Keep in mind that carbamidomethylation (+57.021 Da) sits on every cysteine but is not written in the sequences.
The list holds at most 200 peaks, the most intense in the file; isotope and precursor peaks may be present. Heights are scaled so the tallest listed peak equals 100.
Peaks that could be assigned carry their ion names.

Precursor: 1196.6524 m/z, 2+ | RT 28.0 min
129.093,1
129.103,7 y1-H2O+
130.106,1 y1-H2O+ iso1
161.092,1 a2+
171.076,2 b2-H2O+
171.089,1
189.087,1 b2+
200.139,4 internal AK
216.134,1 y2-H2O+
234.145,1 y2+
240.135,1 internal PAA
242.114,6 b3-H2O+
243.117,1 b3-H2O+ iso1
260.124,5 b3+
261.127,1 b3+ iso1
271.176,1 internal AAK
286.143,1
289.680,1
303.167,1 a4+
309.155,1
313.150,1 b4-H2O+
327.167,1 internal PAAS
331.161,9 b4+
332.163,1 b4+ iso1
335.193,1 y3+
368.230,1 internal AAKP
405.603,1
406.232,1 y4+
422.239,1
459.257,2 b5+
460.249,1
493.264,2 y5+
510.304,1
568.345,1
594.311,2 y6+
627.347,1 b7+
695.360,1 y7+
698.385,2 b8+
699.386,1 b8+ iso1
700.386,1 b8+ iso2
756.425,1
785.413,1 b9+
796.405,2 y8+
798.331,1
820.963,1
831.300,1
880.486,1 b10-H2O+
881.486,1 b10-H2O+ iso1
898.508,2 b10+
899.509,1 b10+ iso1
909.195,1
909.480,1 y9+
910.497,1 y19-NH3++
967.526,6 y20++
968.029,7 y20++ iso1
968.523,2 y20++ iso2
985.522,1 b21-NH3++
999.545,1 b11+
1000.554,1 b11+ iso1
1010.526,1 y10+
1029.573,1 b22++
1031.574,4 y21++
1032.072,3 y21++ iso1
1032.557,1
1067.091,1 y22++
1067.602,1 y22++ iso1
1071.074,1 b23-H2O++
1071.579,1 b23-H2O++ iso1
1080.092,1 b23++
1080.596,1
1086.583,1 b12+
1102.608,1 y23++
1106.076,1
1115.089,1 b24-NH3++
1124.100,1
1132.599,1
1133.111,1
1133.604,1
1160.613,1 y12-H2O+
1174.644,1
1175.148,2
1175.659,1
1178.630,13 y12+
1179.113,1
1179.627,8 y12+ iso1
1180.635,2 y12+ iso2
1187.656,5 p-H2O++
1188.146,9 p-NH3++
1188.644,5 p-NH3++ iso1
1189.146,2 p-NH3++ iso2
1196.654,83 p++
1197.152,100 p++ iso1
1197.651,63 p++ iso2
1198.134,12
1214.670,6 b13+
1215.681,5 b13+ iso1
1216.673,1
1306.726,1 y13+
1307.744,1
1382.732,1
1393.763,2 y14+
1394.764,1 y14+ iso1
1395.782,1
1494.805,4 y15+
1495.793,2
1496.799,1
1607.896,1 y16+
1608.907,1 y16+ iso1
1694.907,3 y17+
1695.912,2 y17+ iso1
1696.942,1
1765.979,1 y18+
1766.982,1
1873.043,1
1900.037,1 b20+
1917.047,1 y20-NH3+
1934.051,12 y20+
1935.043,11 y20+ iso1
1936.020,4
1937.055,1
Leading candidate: STAAKPAASITSKPATLTTTSATSK [firm]
Mods: none
Chemical formula: C101H178N28O38
Monoisotopic mass: 2391.2857 Da
Intensity explained: 91%
Backbone bonds with an ion: 20 of 24
Taxon: Homo sapiens

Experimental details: Sampled organism(s): Homo sapiens. Fragmentation by HCD.